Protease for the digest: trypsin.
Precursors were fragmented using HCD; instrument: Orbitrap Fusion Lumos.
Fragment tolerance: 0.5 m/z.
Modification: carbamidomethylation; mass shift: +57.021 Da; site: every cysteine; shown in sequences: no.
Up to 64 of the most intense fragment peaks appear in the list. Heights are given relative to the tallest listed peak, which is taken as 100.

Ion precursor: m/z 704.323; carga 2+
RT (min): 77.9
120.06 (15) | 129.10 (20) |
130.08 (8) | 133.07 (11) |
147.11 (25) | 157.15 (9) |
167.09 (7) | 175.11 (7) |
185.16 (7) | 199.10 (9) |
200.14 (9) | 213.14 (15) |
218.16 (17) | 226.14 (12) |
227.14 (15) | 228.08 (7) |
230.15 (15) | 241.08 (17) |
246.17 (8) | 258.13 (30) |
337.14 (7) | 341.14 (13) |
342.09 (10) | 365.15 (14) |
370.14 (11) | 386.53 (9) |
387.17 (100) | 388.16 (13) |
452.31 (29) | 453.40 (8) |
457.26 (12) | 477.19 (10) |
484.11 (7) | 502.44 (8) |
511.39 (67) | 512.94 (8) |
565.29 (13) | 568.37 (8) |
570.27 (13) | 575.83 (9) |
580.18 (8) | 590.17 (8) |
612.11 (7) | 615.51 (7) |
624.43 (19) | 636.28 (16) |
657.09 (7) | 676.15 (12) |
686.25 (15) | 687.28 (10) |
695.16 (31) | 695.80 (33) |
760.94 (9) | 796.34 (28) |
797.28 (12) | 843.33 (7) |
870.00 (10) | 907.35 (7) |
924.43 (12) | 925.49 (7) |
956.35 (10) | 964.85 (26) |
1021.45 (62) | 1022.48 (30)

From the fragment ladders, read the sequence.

The precursor sits at m/z 704.323 with charge 2+, so the neutral mass is 1406.631 Da.

Reading the y ions from the C-terminus, with water plus a proton (19.018) as the start:
y1 147.11: +128.09 = K/Q
y2 218.16: +71.05 = A
y3 365.15: +146.99 = F
y4 452.31: +87.16 = S
y5 565.29: +112.98 = L/I
y6 636.28: +70.99 = A
y7 796.34: +160.06 = C(+57.02)
y8 924.43: +128.09 = K/Q
y9 1021.45: +97.02 = P
Last y -> MH+ (whole peptide): 386.19 = a gap of unknown composition

We read the b series from the N-terminus, starting from a proton (1.007):
b2 258.13: +257.12 = a gap that could be A + W, or C(+57.02) + P, or E + K/Q, or R + T
b3 387.17: +129.04 = E
b4 484.11: +96.94 = P
b5 612.11: +128.00 = K/Q
b7 843.33: +231.22 = a gap that could be A + C(+57.02)
b8 956.35: +113.02 = L/I

These steps get as far as [257.12 Da]EP(K/Q)CALSFA(K/Q), leaving the gaps open. L is written for L/I.

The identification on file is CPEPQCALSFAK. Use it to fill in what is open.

C[+57.0215]P accounts for the 257.12 gap (calc. 257.083).
Peptide mass: 1406.632 Da (calculated).

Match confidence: 99%
Matched peaks:
120.06  immonium F
129.10  y1-H2O
133.07  a1
147.11  y1
200.14  y2-H2O
218.16  y2
230.15  a2
258.13  b2
365.15  y3
387.17  b3
388.16  b3 M+1
452.31  y4
453.40  y4 M+1
484.11  b4
511.39  y9²⁺
565.29  y5
575.83  y10²⁺
612.11  b5
624.43  y11²⁺
636.28  y6
695.16  p-H2O²⁺
796.34  y7
797.28  y7 M+1
843.33  b7
907.35  y8-NH3
924.43  y8
925.49  y8 M+1
956.35  b8
1021.45  y9
1022.48  y9 M+1